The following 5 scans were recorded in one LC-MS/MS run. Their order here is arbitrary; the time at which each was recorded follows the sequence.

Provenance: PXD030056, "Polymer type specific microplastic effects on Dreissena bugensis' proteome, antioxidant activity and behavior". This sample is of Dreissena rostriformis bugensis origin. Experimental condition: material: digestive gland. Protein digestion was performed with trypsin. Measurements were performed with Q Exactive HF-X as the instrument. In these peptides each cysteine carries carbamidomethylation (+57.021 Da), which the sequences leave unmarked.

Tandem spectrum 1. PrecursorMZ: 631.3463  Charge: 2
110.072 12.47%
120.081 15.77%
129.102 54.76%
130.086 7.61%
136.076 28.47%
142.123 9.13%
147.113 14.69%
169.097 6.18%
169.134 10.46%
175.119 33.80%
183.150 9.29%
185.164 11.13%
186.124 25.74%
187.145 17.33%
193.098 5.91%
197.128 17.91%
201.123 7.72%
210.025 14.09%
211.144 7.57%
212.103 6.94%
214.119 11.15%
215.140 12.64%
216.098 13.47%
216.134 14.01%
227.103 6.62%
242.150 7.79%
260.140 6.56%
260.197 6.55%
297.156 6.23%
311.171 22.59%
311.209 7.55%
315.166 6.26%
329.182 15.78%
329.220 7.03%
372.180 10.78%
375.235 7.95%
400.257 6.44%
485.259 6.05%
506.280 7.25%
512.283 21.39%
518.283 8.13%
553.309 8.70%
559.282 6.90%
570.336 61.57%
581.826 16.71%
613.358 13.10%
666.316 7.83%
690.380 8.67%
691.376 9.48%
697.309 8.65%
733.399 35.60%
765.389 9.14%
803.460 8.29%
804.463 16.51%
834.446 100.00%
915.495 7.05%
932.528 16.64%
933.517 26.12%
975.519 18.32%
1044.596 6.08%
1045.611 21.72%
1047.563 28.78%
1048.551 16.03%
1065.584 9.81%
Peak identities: {"y1": 175.119, "y5": 570.336, "y6": 733.399, "y7": 834.446, "y8": 933.517, "y9": 1047.563, "b2": 215.140, "b3": 329.182, "y5-NH3": 553.309, "b2-H2O": 197.128, "b3-H2O": 311.171, "a2": 187.145, "int. NV-CO": 186.124, "int. VT": 201.123, "int. PN": 212.103, "int. NV": 214.119, "int. TN": 216.098, "int. TNV-H2O": 297.156, "int. TNV": 315.166, "immonium Y": 136.076}
Candidates:
  LTNVTYPNLAR (prob. 0.99)
Elution time: 74.9 minutes

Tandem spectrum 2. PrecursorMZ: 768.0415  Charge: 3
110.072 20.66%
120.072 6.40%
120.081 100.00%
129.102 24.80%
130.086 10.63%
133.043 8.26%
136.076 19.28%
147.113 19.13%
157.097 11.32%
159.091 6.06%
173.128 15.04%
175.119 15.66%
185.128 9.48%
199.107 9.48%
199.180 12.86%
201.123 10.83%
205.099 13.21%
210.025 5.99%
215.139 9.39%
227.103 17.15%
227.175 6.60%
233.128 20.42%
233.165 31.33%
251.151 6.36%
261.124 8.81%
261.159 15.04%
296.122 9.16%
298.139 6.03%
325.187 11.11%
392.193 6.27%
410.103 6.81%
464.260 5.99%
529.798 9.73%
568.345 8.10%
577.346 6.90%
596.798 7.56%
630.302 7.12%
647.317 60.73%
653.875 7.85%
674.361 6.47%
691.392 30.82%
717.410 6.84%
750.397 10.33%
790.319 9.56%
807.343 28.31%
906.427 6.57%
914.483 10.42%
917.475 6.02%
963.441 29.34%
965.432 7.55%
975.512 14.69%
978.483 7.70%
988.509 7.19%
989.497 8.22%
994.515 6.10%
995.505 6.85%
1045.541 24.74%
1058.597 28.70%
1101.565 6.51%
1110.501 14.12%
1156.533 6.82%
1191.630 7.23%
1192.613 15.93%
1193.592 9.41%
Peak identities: {"y1": 147.113, "y3": 392.193, "y6": 647.317, "y7": 807.343, "y8": 906.427, "y9": 963.441, "y10": 1110.501, "b2": 157.097, "b5": 464.260, "b6": 577.346, "b7": 691.392, "b9": 917.475, "b10": 988.509, "b11": 1045.541, "b12": 1192.613, "b12(2+)": 596.798, "y1-NH3": 130.086, "y2-NH3": 261.124, "y6-NH3": 630.302, "y7-NH3": 790.319, "b7-NH3": 674.361, "a2": 129.102, "int. PE-CO": 199.107, "int. GF": 205.099, "int. PE": 227.103, "int. LH": 251.151, "int. PEA": 298.139, "int. INP": 325.187, "immonium H": 110.072, "immonium F": 120.081, "immonium C(cam)": 133.043}
Candidates:
  GVLHGINPEAGFFGVCPGTNMK (prob. 0.99)
Elution time: 110.1 minutes

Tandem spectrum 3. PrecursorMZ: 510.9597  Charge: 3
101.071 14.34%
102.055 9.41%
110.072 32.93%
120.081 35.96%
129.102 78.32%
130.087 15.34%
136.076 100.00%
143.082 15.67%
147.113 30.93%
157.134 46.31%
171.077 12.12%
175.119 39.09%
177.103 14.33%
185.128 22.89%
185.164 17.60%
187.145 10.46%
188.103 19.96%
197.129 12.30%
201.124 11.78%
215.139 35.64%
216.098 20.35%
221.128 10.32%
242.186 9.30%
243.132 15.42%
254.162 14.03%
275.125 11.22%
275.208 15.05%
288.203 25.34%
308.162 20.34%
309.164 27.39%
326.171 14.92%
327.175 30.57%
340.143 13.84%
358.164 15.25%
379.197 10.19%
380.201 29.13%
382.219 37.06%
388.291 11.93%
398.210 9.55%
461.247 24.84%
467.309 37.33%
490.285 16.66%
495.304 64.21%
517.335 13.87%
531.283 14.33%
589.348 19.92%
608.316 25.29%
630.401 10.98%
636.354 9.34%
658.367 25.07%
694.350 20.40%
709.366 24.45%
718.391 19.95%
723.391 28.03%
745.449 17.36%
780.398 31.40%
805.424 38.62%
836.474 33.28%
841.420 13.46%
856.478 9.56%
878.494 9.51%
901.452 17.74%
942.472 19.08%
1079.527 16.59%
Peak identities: {"y1": 147.113, "y2": 275.208, "y3": 388.291, "y4": 517.335, "y6": 745.449, "b2": 254.162, "b3": 382.219, "b4": 495.304, "b5": 658.367, "b7": 901.452, "y1-H2O": 129.102, "y1-NH3": 130.087, "y7-NH3": 856.478, "a4": 467.309, "int. DLE": 358.164, "immonium Q": 101.071, "immonium E": 102.055, "immonium Y": 136.076}
Candidates:
  RPQIYQDLELKK (prob. 0.99)
Elution time: 58.8 minutes

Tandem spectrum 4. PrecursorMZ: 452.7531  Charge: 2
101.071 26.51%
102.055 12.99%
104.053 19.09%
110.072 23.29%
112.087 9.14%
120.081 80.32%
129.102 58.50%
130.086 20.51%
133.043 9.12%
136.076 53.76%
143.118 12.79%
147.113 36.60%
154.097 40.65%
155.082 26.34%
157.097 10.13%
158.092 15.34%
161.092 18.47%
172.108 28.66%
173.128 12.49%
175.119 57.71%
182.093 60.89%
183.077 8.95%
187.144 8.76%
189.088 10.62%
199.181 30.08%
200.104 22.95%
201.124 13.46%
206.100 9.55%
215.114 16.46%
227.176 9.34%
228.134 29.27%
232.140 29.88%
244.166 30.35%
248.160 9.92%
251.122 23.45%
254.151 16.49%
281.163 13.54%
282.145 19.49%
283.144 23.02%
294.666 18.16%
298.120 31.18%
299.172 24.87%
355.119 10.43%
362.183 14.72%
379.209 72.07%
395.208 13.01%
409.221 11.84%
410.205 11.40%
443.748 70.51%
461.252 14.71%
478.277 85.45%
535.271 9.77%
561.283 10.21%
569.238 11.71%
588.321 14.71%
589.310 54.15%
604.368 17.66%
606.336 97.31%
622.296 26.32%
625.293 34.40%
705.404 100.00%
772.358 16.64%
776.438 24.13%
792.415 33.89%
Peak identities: {"y1": 175.119, "y2": 232.140, "y3": 379.209, "y4": 478.277, "y5": 606.336, "y6": 705.404, "y7": 776.438, "b2": 200.104, "b3": 299.172, "y1-NH3": 158.092, "y2-NH3": 215.114, "y3-NH3": 362.183, "y4-NH3": 461.252, "y5-NH3": 589.310, "b2-H2O": 182.093, "b2-NH3": 183.077, "b3-H2O": 281.163, "b3-NH3": 282.145, "b4-H2O": 409.221, "b4-NH3": 410.205, "a1": 101.071, "a2": 172.108, "precursor-H2O(2+)": 443.748, "int. VQ": 228.134, "immonium R-NH3": 112.087, "immonium F": 120.081}
Candidates:
  QAVQVFGR (prob. 0.99)
Elution time: 57.6 minutes

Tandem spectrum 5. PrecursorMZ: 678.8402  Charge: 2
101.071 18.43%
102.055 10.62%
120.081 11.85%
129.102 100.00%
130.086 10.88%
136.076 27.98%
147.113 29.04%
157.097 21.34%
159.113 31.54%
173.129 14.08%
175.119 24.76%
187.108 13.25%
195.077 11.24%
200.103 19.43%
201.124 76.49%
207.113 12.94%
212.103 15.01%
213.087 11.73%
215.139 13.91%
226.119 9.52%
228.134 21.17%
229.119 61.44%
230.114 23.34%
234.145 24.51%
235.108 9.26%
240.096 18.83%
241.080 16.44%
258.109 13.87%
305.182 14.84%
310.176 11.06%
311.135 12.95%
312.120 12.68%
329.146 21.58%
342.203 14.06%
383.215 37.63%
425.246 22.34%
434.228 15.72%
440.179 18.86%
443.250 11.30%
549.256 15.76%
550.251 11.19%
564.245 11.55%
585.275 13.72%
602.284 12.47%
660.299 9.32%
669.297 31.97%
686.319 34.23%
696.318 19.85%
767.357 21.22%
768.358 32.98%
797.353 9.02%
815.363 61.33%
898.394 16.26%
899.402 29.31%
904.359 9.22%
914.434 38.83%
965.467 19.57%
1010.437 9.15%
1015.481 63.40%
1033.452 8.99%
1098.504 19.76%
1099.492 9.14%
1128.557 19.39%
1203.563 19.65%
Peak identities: {"y1": 175.119, "y3": 383.215, "y5": 585.275, "y6": 686.319, "y7": 815.363, "y8": 914.434, "y9": 1015.481, "y10": 1128.557, "b2": 229.119, "b3": 342.203, "b4": 443.250, "y6-NH3": 669.297, "y7-H2O": 797.353, "a2": 201.124, "immonium E": 102.055}
Candidates:
  DIITVETSDHAR (prob. 0.99)
Elution time: 60.2 minutes